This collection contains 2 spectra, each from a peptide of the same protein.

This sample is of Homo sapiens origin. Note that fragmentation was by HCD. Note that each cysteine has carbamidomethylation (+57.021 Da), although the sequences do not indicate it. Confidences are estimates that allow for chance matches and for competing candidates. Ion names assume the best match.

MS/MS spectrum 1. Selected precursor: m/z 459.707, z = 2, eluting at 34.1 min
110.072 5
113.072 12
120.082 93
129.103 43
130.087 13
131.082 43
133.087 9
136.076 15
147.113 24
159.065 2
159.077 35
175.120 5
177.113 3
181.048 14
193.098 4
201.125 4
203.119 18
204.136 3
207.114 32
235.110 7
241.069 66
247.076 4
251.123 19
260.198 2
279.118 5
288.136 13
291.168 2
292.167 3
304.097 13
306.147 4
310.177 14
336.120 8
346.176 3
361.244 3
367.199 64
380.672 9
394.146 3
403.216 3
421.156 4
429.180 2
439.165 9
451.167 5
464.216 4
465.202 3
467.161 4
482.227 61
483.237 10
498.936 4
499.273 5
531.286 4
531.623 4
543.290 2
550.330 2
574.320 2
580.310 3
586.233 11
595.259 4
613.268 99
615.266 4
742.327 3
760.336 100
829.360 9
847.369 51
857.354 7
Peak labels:
147.113  y1 +K
310.177  y2 +Y
367.199  y3 +G
482.227  y4 +D
613.268  y5 +M
760.336  y6 +F
380.672  y6²⁺
847.369  y7 +S
159.077  b2 +AS
306.147  b3 +F
129.103  y1-H2O
130.087  y1-NH3
292.167  y2-H2O
464.216  y4-H2O
465.202  y4-NH3
595.259  y5-H2O
742.327  y6-H2O
829.360  y7-H2O
288.136  b3-H2O
131.082  a2
207.114  internal SF-CO
235.110  internal SF
247.076  internal MD
251.123  internal FM-CO
279.118  internal FM
304.097  internal MDG
336.120  internal DGY
394.146  internal FMD
451.167  internal FMDG
467.161  internal MDGY
120.082  imm. F
136.076  imm. Y
Shortlist:
1) ASFMDGYK	very strong

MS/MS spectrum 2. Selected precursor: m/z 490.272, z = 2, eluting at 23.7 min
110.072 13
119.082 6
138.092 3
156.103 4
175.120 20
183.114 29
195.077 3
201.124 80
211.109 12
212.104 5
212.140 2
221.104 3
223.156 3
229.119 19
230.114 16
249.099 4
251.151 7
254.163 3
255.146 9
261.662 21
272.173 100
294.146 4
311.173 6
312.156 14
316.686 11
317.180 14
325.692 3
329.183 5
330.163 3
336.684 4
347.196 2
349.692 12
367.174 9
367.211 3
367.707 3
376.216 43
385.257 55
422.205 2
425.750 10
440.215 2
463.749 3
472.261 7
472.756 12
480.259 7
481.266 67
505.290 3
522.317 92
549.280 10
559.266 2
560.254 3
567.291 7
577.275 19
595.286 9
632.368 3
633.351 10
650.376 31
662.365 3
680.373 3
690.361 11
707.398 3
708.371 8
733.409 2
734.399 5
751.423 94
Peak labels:
175.120  y1 +R
272.173  y2 +P
385.257  y3 +L
522.317  y4 +H
261.662  y4²⁺
650.376  y5 +Q
325.692  y5²⁺
751.423  y6 +T
376.216  y6²⁺
425.750  y7²⁺ +V
229.119  b2 +EV
595.286  b5 +TQH
708.371  b6 +L
254.163  y2-H2O
255.146  y2-NH3
505.290  y4-NH3
633.351  y5-NH3
317.180  y5-NH3²⁺
733.409  y6-H2O
734.399  y6-NH3
367.211  y6-H2O²⁺
211.109  b2-H2O
312.156  b3-H2O
440.215  b4-H2O
577.275  b5-H2O
690.361  b6-H2O
201.124  a2
567.291  a5
680.373  a6
481.266  parent-H2O²⁺
212.104  internal TQ-H2O
223.156  internal HL-CO
230.114  internal TQ
251.151  internal HL
311.173  internal VTQ-H2O
329.183  internal VTQ
367.174  internal TQH
480.259  internal TQHL
110.072  imm. H
Shortlist:
1) EVTQHLPR	very strong

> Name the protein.
Tyrosine-protein phosphatase non-receptor type 9 (PTPN9, P43378).

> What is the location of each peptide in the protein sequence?
EVTQHLPR (221-228), ASFMDGYK (360-367).

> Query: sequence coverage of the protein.
16 of its 593 residues (3%).